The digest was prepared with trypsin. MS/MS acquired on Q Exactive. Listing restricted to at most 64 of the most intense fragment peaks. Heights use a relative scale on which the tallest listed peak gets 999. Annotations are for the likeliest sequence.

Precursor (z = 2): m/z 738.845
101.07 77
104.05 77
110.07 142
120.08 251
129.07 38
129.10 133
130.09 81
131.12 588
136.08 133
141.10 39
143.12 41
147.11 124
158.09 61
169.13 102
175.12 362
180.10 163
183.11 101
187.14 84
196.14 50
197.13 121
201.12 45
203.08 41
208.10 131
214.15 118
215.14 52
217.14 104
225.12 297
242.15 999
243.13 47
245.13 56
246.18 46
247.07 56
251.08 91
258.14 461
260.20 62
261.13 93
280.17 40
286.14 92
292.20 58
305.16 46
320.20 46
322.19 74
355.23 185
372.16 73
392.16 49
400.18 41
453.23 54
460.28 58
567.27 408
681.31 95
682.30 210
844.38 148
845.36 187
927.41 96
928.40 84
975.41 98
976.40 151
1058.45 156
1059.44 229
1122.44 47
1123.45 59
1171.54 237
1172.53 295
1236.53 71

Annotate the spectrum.
y1 (175.12), y2 (322.19), y3 (453.23), y4 (567.27), y5 (681.31), y6 (844.38), y7 (975.41), y8 (1122.44), y10^2 (682.30), b2 (242.15), b3 (355.23), y1-NH3 (158.09), y2-NH3 (305.16), y8-CH4SO (1058.45), y9-CH4SO (1171.54), b2-NH3 (225.12), a2 (214.15), int LM(+15.99) (261.13), int LM(+15.99)M (392.16), imm. Q (101.07), imm. M (104.05), imm. F (120.08), imm. Y (136.08), y8+i (1123.45), y9-CH4SO+i (1172.53)

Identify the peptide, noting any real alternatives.
* LQLM(+15.99)MYNNMFR, 95%

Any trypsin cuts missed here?
Count: 0.

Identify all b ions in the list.
b2 and b3.